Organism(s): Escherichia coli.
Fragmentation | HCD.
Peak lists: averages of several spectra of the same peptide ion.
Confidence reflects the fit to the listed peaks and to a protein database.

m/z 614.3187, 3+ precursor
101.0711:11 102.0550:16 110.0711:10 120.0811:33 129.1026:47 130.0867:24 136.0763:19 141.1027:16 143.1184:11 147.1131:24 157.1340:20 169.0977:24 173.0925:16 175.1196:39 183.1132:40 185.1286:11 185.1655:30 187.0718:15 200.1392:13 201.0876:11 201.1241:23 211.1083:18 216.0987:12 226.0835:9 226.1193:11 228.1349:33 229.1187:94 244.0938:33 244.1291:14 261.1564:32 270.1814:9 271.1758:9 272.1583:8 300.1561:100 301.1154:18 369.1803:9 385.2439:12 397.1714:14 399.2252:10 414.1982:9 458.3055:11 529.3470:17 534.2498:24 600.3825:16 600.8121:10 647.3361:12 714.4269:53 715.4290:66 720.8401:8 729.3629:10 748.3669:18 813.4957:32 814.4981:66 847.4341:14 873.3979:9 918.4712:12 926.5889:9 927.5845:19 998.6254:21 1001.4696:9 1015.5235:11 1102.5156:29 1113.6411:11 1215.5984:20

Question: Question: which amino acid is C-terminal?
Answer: Lysine (K)

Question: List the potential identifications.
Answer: LNEGLVITQGFIGSENK and a sodium ion in place of a proton (+21.982 Da), position not fixed by the fragments, high, 99%

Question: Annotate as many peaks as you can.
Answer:
- 101.0711: immonium Q
- 102.0550: immonium E
- 120.0811: immonium F
- 129.1026: y1-H2O
- 130.0867: y1-NH3
- 147.1131: y1
- 200.1392: a2
- 211.1083: b2-NH3
- 228.1349: b2
- 244.1291: y2-NH3
- 261.1564: y2
- 270.1814: int(GLV)
- 300.1561: int(EGL)
- 301.1154: int(NEG)
- 397.1714: b4-NH3
- 399.2252: int(EGLV)
- 414.1982: b4
- 1001.4696: y9
- 1102.5156: y10
- 1215.5984: y11